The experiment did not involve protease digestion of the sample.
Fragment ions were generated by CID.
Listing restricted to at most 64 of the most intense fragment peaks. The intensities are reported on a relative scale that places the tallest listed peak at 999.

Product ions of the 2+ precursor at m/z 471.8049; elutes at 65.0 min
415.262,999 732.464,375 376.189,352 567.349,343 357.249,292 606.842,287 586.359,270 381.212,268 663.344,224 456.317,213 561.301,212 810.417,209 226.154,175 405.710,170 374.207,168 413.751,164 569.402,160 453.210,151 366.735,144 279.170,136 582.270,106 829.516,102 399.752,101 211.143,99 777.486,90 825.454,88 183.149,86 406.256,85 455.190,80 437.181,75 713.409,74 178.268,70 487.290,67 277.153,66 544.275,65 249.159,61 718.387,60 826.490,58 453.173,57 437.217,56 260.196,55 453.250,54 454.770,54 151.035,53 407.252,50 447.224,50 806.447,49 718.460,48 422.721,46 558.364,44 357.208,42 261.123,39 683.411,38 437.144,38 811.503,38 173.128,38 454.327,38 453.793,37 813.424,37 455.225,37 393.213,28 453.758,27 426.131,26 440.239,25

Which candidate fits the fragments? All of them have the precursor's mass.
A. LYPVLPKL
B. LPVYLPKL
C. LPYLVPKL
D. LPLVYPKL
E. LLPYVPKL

C, sequence LPYLVPKL.

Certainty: firm
Peak annotations:
183.149	a2
211.143	b2
226.154	int(PK)
249.159	int(YL-CO)
260.196	y2
261.123	int(PY)
277.153	int(YL)
357.249	y3
366.735	y6^2
374.207	b3
406.256	b7^2
415.262	y7^2
456.317	y4
487.290	b4
558.364	a5
569.402	y5
586.359	b5
683.411	b6
732.464	y6
811.503	b7
829.516	y7